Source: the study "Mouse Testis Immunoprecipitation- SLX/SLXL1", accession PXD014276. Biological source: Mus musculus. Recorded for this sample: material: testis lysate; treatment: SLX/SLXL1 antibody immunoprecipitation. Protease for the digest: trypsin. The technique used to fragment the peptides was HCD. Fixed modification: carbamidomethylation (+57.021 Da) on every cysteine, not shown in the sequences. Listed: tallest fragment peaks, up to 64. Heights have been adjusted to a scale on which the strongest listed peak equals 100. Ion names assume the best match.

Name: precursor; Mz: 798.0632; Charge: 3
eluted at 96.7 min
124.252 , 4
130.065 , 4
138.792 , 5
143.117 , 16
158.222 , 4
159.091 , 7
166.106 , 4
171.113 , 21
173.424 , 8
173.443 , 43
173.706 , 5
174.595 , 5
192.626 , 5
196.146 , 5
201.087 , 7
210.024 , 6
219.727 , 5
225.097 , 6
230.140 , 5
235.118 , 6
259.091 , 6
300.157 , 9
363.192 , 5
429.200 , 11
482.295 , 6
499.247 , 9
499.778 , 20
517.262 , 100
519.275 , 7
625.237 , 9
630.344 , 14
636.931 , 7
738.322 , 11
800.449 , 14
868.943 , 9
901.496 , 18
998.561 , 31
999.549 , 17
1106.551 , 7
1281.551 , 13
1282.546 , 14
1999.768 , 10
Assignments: 363.192 y3 +SEK, 517.262 y5 +PG, 630.344 y6 +I, 800.449 y8 +GI, 901.496 y9 +T, 998.561 y10 +P, 499.778 y10++, 171.113 b2 +VA, 300.157 b3 +E, 429.200 b4 +E, 1281.551 b11, 499.247 y5-H2O, 143.117 a2, 201.087 int. AE, 235.118 int. PH, 259.091 int. EE, 482.295 int. PTGII, 625.237 int. PHCTE, 738.322 int. PHCTEL, 1282.546 b11 M+1
Leading candidate: VAEEVEPHCTELPTGIIPGSEK, probability 90%
Modifications: only the fixed ones | Formula: C103H166N26O37S | Theoretical neutral mass: 2391.1628 Da | Precursor error: +2.1 ppm | Cleavages seen: 10 of 21 | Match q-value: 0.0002 | Residues whose order the peaks leave open: V1-A2, V5-E11, G15-I16, P18-G19, S20-K22